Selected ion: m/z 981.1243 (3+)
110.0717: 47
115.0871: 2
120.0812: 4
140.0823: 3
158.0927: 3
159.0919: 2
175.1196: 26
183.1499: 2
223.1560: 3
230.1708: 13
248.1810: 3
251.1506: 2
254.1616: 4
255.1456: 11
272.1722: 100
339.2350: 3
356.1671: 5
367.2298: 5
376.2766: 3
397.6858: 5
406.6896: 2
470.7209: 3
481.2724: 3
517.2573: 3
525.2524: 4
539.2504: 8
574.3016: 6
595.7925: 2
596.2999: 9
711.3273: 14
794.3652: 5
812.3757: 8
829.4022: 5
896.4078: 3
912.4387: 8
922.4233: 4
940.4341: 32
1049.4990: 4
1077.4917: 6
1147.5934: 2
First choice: (+229.16)-HNN(+0.98)DTQHIWESDSNEFSVIADPR
ID confidence: highly likely, 90%
Also possible: (+229.16)-HN(+0.98)NDTQHIWESDSNEFSVIADPR (less likely, 10%)
Organism: Mus musculus
Observed mass: 2940.351 Da
Order not shown by the fragments: W9-D21
Ion assignments (top candidate): {"110.07": "Imm-H", "120.08": "Imm-F", "158.09": "y1-NH3", "159.09": "Imm-W", "175.12": "y1", "223.16": "internal HI-CO", "230.17": "intact tag", "251.15": "internal HI", "254.16": "y2-H2O", "255.15": "y2-NH3", "272.17": "y2", "339.24": "a1", "356.17": "b4 2+", "367.23": "b1", "397.69": "b5-H2O 2+", "406.69": "b5 2+", "470.72": "b6 2+", "481.27": "b2", "539.25": "b7 2+", "595.79": "b8 2+", "596.30": "b3", "711.33": "b4", "794.37": "b5-H2O", "812.38": "b5", "912.44": "a6", "922.42": "b6-H2O", "940.43": "b6", "1049.50": "a7", "1077.49": "b7"}

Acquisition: Sample species: Mus musculus. Recorded for this sample: strain: C57BL/6J; material: pancreatic islets.